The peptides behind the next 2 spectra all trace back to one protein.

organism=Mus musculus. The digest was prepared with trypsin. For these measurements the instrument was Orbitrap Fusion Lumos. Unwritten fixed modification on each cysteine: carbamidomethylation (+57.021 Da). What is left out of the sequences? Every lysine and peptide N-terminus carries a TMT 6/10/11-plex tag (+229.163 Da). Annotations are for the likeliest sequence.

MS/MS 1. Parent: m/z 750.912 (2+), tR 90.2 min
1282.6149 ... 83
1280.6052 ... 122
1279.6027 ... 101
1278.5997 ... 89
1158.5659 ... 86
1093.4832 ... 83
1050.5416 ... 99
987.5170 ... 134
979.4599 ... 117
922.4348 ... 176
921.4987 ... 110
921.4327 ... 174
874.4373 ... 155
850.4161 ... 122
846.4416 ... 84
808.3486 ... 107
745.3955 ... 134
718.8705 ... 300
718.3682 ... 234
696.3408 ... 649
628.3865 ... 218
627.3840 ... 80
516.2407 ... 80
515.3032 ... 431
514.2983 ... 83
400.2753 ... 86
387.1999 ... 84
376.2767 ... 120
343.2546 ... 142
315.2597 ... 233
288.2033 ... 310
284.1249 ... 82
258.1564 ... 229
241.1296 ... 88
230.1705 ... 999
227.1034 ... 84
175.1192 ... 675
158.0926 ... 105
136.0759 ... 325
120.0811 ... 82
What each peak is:
| m/z | ion |
|---|---|
| 175.1192 | y1 |
| 288.2033 | y2 |
| 514.2983 | y4 |
| 627.3840 | y5 |
| 1158.5659 | y10 |
| 343.2546 | b1 |
| 400.2753 | b2 |
| 745.3955 | b5 |
| 874.4373 | b6 |
| 987.5170 | b7 |
| 158.0926 | y1-NH3 |
| 315.2597 | a1 |
| 846.4416 | a6 |
| 230.1705 | tag ion |
Leading candidate: IGETDELPEIR
Reliability: confident

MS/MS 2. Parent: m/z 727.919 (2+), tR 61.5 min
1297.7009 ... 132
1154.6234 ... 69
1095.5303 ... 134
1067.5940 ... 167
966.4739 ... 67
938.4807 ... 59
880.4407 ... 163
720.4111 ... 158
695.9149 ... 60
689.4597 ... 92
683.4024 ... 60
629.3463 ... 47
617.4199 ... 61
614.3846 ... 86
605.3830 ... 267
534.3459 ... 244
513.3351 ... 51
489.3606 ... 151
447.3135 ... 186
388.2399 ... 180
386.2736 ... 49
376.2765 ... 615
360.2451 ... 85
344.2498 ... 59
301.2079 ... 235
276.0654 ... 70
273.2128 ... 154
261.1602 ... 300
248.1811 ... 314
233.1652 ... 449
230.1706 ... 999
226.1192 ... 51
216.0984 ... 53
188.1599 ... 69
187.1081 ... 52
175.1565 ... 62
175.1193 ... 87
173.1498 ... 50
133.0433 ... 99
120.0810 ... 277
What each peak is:
| m/z | ion |
|---|---|
| 376.2765 | y1 |
| 489.3606 | y2 |
| 1067.5940 | y8 |
| 1154.6234 | y9 |
| 301.2079 | b1 |
| 388.2399 | b2 |
| 629.3463 | b5 |
| 966.4739 | b8 |
| 273.2128 | a1 |
| 360.2451 | a2 |
| 938.4807 | a8 |
| 230.1706 | tag ion |
Leading candidate: ASPGSSSYLK
Reliability: confident

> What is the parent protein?
Bridge-like lipid transfer protein family member 1 (Bltp1, A2AAE1).